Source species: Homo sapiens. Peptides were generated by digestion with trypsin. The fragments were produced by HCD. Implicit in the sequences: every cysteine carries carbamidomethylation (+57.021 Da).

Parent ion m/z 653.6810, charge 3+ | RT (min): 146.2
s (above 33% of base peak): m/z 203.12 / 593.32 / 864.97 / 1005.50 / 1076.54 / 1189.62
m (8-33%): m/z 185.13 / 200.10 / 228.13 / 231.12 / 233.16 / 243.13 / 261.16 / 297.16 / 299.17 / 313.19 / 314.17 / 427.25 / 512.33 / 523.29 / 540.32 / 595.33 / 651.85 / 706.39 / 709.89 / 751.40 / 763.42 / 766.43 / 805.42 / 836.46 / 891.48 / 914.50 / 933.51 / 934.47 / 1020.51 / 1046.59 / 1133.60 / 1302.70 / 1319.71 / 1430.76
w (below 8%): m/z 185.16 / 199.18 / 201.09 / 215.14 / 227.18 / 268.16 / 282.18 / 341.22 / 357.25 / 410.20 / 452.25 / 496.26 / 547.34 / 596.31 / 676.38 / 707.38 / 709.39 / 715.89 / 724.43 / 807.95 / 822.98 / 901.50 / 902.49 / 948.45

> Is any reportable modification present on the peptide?
Yes, it carries deamidation on Q12.

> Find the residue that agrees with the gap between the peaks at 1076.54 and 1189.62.
The gap equals 113.08 and corresponds to leucine or isoleucine (L/I), which has a residue mass of 113.08.

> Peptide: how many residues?
The peptide is 18 residues long.

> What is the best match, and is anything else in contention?
MVGGIAQIIAAQ(deam)EEMLRK
Confidence in the match: probable, 90%

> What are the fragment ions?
{"547.34": "y4+", "676.38": "y5+ +E", "805.42": "y6+ +E", "934.47": "y7+ +Q(deam)", "1005.50": "y8+ +A", "1076.54": "y9+ +A", "1189.62": "y10+ +I", "1302.70": "y11+ +I", "651.85": "y11++", "1430.76": "y12+ +Q", "715.89": "y12++", "751.40": "y13++ +A", "807.95": "y14++ +I", "836.46": "y15++ +G", "864.97": "y16++ +G", "914.50": "y17++ +V", "231.12": "b2+ +MV", "707.38": "y12-NH3++", "203.12": "a2+", "185.13": "IA internal", "199.18": "II-CO internal", "200.10": "AQ internal", "201.09": "AQ(deam) internal", "227.18": "II internal", "228.13": "GGI internal", "299.17": "GGIA internal"}

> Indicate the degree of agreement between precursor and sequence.
We calculate m/z 653.6849, so the error is -6.0 ppm.

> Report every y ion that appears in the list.
y4, y5, y6, y7, y8, y9, y10, y11, y12, y13, y14, y15, y16 and y17.

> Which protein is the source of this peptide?
Talin-1 (TLN1, Q9Y490), residues 2494 to 2511.